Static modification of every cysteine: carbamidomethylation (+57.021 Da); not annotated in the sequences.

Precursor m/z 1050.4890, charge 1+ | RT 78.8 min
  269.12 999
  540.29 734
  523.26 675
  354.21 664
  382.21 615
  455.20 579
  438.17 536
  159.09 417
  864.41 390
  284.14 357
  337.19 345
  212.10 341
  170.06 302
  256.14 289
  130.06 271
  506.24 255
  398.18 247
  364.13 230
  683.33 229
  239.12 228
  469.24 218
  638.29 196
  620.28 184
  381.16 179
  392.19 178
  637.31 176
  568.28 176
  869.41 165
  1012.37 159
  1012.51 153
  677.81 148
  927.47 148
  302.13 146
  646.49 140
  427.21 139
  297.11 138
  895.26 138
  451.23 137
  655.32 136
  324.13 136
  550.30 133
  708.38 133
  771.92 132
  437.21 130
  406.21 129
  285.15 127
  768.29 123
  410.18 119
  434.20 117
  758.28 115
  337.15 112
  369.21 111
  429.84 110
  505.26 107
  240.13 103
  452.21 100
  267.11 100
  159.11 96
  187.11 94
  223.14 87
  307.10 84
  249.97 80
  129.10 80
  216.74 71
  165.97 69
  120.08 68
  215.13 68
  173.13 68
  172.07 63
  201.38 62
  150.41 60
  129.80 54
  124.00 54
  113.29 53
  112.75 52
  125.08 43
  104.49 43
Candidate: WPNGISVDY
ID confidence: 0.99
Alternatives: nothing close
Mods: none
Chemical formula: C49H67N11O15
Theoretical neutral mass: 1049.4818 Da
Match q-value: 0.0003
Source protein: Prolow-density lipoprotein receptor-related protein 1 (LRP1, Q07954)
Residues: 2053-2061
Peak annotations:
159.09: imm. W
256.14: a2+
269.12: int PNG
284.14: b2+
285.15: int NGI
297.11: y2+
302.13: int SVD
382.21: int PNGI
398.18: b3+
427.21: a4+
438.17: b4-NH3+
455.20: b4+
469.24: int PNGIS
540.29: a5+
568.28: b5+
637.31: b6-H2O+
638.29: b6-NH3+
655.32: b6+
864.41: y8+
869.41: b8+

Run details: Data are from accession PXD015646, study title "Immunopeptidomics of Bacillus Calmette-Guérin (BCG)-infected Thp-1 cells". Experimental condition: organism: Homo sapiens infected with Mycobacterium bovis BCG; strain: THP-1; material: macrophage-like cells (PMA-differentiated); treatment: infection with BCG-GFP; extract: HLA class I-bound peptides (W6/32 immunoprecipitation); fraction: pooled odd HPLC fractions. The peptides went into the measurement without being digested by a protease. Spectrometer: Orbitrap Fusion Lumos.